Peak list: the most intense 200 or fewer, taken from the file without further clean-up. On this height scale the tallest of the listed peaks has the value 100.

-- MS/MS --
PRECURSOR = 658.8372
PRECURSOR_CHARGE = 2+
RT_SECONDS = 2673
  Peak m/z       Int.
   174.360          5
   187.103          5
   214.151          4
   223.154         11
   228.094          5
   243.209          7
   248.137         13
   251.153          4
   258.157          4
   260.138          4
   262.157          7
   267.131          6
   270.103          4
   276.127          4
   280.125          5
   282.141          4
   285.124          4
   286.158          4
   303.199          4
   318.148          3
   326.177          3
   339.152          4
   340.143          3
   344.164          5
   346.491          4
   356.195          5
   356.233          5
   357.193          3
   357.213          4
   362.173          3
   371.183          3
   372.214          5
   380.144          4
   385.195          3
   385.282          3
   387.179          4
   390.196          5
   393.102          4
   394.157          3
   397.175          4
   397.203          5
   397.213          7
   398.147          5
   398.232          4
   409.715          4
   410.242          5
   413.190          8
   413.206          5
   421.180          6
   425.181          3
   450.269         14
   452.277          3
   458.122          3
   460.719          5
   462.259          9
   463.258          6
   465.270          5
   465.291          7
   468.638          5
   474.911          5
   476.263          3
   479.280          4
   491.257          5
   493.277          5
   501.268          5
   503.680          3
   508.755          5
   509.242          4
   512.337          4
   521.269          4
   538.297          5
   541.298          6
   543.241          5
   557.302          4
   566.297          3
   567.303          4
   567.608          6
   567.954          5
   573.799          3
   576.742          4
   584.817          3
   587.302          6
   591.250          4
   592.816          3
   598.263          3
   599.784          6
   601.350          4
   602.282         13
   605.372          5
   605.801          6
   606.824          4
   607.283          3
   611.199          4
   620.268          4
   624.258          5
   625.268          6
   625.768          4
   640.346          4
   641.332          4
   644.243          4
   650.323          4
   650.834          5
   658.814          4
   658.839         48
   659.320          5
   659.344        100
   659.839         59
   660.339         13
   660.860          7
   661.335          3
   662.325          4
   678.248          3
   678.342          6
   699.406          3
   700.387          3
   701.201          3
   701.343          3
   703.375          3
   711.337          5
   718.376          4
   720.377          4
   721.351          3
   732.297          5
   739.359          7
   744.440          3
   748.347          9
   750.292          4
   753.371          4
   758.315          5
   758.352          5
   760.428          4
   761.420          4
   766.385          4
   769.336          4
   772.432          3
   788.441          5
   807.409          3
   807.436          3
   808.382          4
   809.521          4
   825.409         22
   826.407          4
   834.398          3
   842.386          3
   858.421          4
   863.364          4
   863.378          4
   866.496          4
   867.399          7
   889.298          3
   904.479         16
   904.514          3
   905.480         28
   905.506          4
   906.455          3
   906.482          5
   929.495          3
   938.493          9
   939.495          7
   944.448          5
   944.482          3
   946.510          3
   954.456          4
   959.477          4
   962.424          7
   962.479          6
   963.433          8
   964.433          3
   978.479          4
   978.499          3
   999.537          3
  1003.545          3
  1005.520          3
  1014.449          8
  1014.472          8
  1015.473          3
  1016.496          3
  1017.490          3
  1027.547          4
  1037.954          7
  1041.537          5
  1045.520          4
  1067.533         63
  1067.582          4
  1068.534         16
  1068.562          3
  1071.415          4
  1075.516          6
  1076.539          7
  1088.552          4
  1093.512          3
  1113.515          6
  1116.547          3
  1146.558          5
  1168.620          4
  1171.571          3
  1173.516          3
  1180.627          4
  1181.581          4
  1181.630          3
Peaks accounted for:
ion	m/z
a(2)+	248.137
y(3)+	303.199
a(3)+	385.195
b(3)+	413.190
y(4)+	450.269
y(9)++	521.269
b(5)+	625.268
p-NH3++	650.323
p++	658.839
y(7)+	807.436
b(7)+	867.399
y(8)+	904.479
b(8)+	1014.472
b(8)+ 13C	1015.473
y(9)+	1041.537
b(9)+	1113.515
y(10)-NH3+	1171.571
Proposed sequence: (cam)-AFHPDLEFVGK
Reliability: 20%
Runners-up: AFH(cam)PDLEFVGK (confidence 10%)
The peaks do not settle the modification site.
Precursor neutral mass: 1315.660 Da

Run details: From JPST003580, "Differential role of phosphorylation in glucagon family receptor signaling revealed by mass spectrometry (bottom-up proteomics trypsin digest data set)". Sample: Homo sapiens. The sample: strain: FreeStyle 293-F; material: cells; treatment: vehicle (DMSO); time: 10 min. Peptides were generated by digestion with trypsin.